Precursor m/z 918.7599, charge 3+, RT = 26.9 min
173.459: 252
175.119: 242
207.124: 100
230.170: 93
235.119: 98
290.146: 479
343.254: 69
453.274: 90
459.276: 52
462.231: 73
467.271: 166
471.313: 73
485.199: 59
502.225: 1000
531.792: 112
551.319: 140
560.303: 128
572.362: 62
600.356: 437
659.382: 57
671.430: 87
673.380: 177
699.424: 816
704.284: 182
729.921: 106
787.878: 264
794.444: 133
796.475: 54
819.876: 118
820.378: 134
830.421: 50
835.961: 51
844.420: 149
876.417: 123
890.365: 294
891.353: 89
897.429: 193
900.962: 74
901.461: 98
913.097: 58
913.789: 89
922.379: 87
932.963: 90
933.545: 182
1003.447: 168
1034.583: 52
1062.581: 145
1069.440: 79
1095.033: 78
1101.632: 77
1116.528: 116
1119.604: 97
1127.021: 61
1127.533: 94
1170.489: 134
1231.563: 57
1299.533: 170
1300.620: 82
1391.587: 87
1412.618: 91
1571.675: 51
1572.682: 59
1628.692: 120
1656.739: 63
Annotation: 175.119 [y1], 290.146 [y2], 502.225 [y4], 704.284 [y6], 890.365 [y7], 1003.447 [y8], 1116.528 [y9], 1231.563 [y10], 1391.587 [y11], 343.254 [b1], 471.313 [b2], 600.356 [b3], 699.424 [b4], 796.475 [b5], 467.271 [b6²⁺], 1062.581 [b7], 531.792 [b7²⁺], 1119.604 [b8], 560.303 [b8²⁺], 819.876 [b12²⁺], 876.417 [b13²⁺], 932.963 [b14²⁺], 1127.021 [b17²⁺], 485.199 [y4-NH3], 1571.675 [y13-CH4SO], 1628.692 [y14-CH4SO], 572.362 [a3], 671.430 [a4], 1034.583 [a7], 897.429 [precursor-CH4SO³⁺], 207.124 [internal PH-CO], 235.119 [internal PH], 230.170 [tag ion], 820.378 [b12²⁺ M+1], 1572.682 [y13-CH4SO M+1]
Likeliest peptide: (+229.16)-LQEVPHEGPM(+15.99)C(+57.02)DLLWSDPDDR
Probability correct: 99%
Lower-ranked matches: nothing close
Formula: C115[13C]4H181N30[15N]O40S2 | Calculated monoisotopic mass: 2753.2628 Da | Error: -1.8 ppm | Share of listed intensity explained: 66% | Bond coverage: 17 of 20 | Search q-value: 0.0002 | Measured neutral mass: 2753.258 Da

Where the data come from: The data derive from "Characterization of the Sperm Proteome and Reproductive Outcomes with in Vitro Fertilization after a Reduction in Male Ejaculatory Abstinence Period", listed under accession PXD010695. The analysed material came from Homo sapiens. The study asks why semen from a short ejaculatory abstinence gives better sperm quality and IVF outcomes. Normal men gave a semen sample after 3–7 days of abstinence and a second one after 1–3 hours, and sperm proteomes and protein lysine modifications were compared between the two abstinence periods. The digestion used trypsin. Measured on Orbitrap Fusion (HCD).